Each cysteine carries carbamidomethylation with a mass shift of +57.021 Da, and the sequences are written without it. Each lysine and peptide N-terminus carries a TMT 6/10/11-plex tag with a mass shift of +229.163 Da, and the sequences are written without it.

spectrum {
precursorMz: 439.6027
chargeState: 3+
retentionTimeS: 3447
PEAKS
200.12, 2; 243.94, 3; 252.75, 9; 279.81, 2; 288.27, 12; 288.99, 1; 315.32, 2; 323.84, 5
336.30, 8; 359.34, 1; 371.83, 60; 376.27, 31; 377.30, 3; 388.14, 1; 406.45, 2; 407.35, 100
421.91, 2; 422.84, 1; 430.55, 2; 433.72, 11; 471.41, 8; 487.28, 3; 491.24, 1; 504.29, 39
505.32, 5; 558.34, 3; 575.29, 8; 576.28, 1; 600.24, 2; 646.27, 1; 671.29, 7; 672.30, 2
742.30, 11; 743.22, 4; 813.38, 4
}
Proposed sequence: QAELAAQK - 0.75; else DLAAAAAQK - 0.10
Identified fragments under the best match: {"407.35": "b6^2+", "371.83": "b5^2+", "504.29": "y2", "376.27": "y1", "288.27": "y3^2+", "742.30": "b5", "433.72": "p-H2O^3+", "252.75": "y2^2+", "336.30": "b4^2+", "575.29": "y3", "671.29": "b4", "505.32": "y2 M+1", "323.84": "y4^2+", "813.38": "b6", "743.22": "b5 M+1", "377.30": "y1 M+1", "487.28": "y2-NH3", "672.30": "b4 M+1", "576.28": "y3 M+1"}

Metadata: Species of origin: Mus musculus. Digestion was done with trypsin. Fragmented by CID. Fragments were measured at unit resolution, so match them within 0.5 m/z.